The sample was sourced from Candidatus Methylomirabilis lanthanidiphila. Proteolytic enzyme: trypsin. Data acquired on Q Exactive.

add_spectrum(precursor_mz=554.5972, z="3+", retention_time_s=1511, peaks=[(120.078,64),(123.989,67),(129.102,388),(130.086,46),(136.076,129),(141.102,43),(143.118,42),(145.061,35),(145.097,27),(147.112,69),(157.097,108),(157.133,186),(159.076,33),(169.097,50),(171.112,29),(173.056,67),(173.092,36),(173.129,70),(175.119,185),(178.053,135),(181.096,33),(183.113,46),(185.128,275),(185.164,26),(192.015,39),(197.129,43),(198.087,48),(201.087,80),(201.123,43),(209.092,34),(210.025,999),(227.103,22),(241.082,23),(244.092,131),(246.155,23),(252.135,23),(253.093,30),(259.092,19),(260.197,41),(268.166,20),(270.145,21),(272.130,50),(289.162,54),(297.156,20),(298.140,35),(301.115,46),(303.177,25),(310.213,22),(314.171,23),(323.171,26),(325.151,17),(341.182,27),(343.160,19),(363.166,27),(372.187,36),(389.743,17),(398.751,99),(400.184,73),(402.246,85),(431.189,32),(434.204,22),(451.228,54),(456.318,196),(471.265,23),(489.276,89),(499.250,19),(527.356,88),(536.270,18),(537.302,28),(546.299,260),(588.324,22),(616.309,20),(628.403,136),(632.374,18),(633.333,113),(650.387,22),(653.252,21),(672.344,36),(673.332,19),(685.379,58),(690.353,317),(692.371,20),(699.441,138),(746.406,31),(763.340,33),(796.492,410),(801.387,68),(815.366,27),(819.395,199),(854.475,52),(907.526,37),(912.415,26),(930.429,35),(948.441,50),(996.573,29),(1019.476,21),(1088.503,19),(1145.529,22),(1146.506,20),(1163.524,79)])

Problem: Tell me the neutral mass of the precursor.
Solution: M = (m/z − 1.00728) × 3 = 1660.770 Da.

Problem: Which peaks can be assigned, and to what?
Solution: 175.119 = y1 +R, 289.162 = y2 +N, 402.246 = y3 +I, 489.276 = y4 +S, 546.299 = y5 +G, 633.333 = y6 +S, 690.353 = y7 +G, 819.395 = y8 +E, 948.441 = y9 +E, 1019.476 = y10 +A, 1163.524 = y12 +GS, 157.097 = b2 +GV, 400.184 = b5 +N[Deamidated]GA, 499.250 = b6 +V, 471.265 = y4-H2O, 616.309 = y6-NH3, 672.344 = y7-H2O, 673.332 = y7-NH3, 801.387 = y8-H2O, 930.429 = y9-H2O, 1088.503 = y11-H2O, 1145.529 = y12-H2O, 1146.506 = y12-NH3, 129.102 = a2, 372.187 = a5, 244.092 = int N[Deamidated]GA, 343.160 = int VN[Deamidated]GA

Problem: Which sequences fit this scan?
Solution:
#1 GVN[Deamidated]GAVGSAEEGSGSINR: 95%

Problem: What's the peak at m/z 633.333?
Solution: mz=633.333; ion=y6; description=the last 6 residues (SGSINR), charge 1+